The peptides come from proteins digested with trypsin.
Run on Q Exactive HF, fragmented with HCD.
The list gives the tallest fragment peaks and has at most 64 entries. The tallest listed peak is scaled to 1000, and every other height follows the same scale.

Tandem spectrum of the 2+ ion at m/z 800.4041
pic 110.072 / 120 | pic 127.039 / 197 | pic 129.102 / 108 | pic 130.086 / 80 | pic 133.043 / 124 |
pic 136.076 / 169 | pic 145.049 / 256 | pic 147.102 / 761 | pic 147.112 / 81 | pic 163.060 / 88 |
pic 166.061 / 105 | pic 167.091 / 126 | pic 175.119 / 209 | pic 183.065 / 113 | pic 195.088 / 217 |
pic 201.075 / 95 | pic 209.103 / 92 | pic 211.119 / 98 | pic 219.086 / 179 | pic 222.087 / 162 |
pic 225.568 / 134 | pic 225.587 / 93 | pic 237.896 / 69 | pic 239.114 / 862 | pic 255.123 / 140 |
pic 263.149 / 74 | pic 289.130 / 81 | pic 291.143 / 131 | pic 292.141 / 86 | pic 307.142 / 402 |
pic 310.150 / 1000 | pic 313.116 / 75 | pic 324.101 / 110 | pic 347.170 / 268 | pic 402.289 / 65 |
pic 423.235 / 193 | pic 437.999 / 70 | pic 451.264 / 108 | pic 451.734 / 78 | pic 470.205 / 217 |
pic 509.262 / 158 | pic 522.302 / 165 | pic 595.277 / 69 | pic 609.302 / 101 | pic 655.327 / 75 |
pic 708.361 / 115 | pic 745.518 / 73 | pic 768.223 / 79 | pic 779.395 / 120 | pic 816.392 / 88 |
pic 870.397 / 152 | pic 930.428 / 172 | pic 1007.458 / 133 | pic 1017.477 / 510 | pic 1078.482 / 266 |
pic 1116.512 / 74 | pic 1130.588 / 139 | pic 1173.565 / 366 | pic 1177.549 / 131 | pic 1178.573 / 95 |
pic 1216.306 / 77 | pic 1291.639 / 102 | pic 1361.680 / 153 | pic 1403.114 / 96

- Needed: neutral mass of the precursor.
  The value is 1598.794 Da, the product of (m/z − 1.00728) and 2.

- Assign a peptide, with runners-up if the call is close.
  THAIVAHSEAIYC[+57.0215]K
Chance of being right: 0.99
Lower-ranked matches: none close

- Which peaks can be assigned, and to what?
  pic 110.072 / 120 H immonium | pic 127.039 / 197 ? | pic 129.102 / 108 y1-H2O+ | pic 130.086 / 80 y1-NH3+ | pic 133.043 / 124 C(cam) immonium |
pic 136.076 / 169 Y immonium | pic 145.049 / 256 ? | pic 147.102 / 761 ? | pic 147.112 / 81 y1+ | pic 163.060 / 88 ? |
pic 166.061 / 105 ? | pic 167.091 / 126 ? | pic 175.119 / 209 ? | pic 183.065 / 113 ? | pic 195.088 / 217 ? |
pic 201.075 / 95 ? | pic 209.103 / 92 int. HA | pic 211.119 / 98 a2+ | pic 219.086 / 179 ? | pic 222.087 / 162 ? |
pic 225.568 / 134 ? | pic 225.587 / 93 ? | pic 237.896 / 69 ? | pic 239.114 / 862 b2+ | pic 255.123 / 140 ? |
pic 263.149 / 74 ? | pic 289.130 / 81 y2-H2O+ | pic 291.143 / 131 ? | pic 292.141 / 86 b3-H2O+ | pic 307.142 / 402 y2+ |
pic 310.150 / 1000 b3+ | pic 313.116 / 75 ? | pic 324.101 / 110 int. YC[+57.0215] | pic 347.170 / 268 ? | pic 402.289 / 65 ? |
pic 423.235 / 193 b4+ | pic 437.999 / 70 ? | pic 451.264 / 108 ? | pic 451.734 / 78 ? | pic 470.205 / 217 y3+ |
pic 509.262 / 158 b10++ | pic 522.302 / 165 b5+ | pic 595.277 / 69 ? | pic 609.302 / 101 ? | pic 655.327 / 75 ? |
pic 708.361 / 115 ? | pic 745.518 / 73 ? | pic 768.223 / 79 ? | pic 779.395 / 120 ? | pic 816.392 / 88 ? |
pic 870.397 / 152 y7+ | pic 930.428 / 172 ? | pic 1007.458 / 133 y8+ | pic 1017.477 / 510 ? | pic 1078.482 / 266 y9+ |
pic 1116.512 / 74 ? | pic 1130.588 / 139 b11+ | pic 1173.565 / 366 ? | pic 1177.549 / 131 y10+ | pic 1178.573 / 95 ? |
pic 1216.306 / 77 ? | pic 1291.639 / 102 ? | pic 1361.680 / 153 y12+ | pic 1403.114 / 96 ?